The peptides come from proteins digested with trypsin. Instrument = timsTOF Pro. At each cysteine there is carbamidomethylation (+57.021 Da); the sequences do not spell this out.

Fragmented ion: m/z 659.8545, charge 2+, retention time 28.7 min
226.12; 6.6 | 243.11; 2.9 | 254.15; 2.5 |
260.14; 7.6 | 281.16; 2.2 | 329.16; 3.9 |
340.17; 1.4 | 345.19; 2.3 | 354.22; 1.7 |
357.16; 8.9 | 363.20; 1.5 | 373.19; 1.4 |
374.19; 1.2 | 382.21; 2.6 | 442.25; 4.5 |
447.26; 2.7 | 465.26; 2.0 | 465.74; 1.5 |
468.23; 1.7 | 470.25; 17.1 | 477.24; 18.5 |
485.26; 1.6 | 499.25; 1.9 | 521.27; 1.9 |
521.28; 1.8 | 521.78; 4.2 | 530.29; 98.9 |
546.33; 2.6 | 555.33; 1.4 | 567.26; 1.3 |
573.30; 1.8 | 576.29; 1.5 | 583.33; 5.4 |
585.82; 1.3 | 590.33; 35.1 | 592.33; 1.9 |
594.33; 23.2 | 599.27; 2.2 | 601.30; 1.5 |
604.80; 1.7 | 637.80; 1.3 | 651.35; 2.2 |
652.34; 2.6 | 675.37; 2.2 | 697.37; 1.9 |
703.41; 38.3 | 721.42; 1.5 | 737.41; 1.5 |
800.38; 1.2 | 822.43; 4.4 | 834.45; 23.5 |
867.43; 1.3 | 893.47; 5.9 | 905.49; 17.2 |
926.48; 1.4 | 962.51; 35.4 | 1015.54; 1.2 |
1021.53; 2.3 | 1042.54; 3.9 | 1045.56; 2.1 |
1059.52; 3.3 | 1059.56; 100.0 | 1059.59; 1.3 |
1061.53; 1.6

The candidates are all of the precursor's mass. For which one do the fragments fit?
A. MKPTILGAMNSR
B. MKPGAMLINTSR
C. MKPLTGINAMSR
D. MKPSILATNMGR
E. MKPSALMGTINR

MKPGAMLINTSR, listed as B. A count of matched b and y ions gives 5 for A, 12 for B, 5 for C, 5 for D and 5 for E.

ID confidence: 99%
Assignments: y3 at 363.20 | y4 at 477.24 | y5 at 590.33 | y6 at 703.41 | y7 at 834.45 | y8 at 905.49 | y9 at 962.51 | y10 at 1059.56 | y10^2 at 530.29 | y11^2 at 594.33 | b2 at 260.14 | b5 at 485.26 | y5-NH3 at 573.30 | y10-NH3 at 1042.54 | y10-H2O^2 at 521.28 | y11-NH3^2 at 585.82 | b2-NH3 at 243.11 | b3-NH3 at 340.17 | b5-NH3 at 468.23 | b6-NH3 at 599.27 | b9-NH3^2 at 470.25 | prec-NH3^2 at 651.35 | int PGA at 226.12 | int KPGA at 354.22 | int PGAM at 357.16 | int GAML at 373.19 | int PGAMLI at 583.33
Probable second peptide in the scan: LGEQAFEVGKDK/2 at m/z 660.85, with y4 at 447.26 | b5 at 499.25 | y5 at 546.33 | y6 at 675.37 | y7 at 822.43 | y8 at 893.47 | y9 at 1021.53